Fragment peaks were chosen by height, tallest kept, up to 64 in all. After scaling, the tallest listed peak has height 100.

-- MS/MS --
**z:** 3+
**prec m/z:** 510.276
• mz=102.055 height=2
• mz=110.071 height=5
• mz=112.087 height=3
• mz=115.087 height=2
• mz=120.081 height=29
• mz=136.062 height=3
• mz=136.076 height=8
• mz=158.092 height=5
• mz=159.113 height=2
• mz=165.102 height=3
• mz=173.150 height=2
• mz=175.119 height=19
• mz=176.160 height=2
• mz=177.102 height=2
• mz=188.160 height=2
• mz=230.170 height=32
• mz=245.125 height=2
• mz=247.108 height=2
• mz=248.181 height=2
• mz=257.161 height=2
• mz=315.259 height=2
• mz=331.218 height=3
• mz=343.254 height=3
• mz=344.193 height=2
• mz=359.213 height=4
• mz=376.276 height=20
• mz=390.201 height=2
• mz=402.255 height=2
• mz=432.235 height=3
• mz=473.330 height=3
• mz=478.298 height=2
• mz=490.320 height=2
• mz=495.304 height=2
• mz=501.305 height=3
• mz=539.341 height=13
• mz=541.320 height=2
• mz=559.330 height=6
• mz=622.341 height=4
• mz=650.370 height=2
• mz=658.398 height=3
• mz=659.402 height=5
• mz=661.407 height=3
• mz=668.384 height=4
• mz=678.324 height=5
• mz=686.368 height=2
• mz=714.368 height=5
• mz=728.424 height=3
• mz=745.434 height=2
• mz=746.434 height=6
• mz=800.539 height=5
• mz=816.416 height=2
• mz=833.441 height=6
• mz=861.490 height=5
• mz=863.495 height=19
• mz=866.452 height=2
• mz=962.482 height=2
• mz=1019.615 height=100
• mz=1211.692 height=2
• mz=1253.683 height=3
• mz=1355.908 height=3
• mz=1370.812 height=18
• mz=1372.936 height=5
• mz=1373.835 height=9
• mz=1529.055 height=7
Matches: {"FQRPQGFEYK[TMT6plex]": "90%"}
Molecular formula: C69[13C]4H106N17[15N]O18
Calculated mass: 1527.8037 Da
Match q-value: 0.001
Observed mass: 1527.806 Da
Residues the ladder does not order: F1-Q2, P4-G6
Peaks accounted for:
230.170  intact tag
120.081  F immonium
376.276  y1+
539.341  y2+
136.076  Y immonium
714.368  b6+
668.384  y3+
112.087  R-NH3 immonium
1253.683  y8+
432.235  b3+
650.370  y3-H2O+
686.368  a6+
102.055  E immonium

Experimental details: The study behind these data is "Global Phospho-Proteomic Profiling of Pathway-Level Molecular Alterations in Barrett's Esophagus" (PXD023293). The material is from Homo sapiens. Experimental condition: material: esophageal biopsy; multiplexed: Barrett's esophagus, paired adjacent normal and non-Barrett's control biopsies. The enzyme used for digestion was trypsin. Measured on Q Exactive HF-X. Where isotope peaks gave a fragment's charge, it was converted to its singly charged m/z.